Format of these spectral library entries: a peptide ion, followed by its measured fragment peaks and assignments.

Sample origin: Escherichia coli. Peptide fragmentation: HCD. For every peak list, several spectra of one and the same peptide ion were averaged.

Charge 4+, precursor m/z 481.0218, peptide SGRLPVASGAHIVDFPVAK
136.077 26
147.114 29 y1
169.135 22 int PV-CO
173.130 45
175.120 11
187.145 40
193.630 16
197.129 12 int PV
199.612 37
201.124 28 y2-NH3
215.140 11
218.151 43 y2
233.167 12
242.157 76
256.154 100 b5 2+
291.692 73
301.163 39 b3
353.159 16 int SGAH
386.253 23 a4
414.245 71 b4
424.194 16
513.296 17 y9 2+
533.308 23
537.280 13
545.308 16
561.343 29 y5
582.376 20 a6
610.370 30 b6
620.841 21 y12 2+
646.393 18
656.360 27 y13 2+
676.371 13 y6
692.376 16
745.433 22
751.378 15
759.478 36
775.438 33 y7
827.409 15
888.523 20 y8
898.446 25
Confidence: secure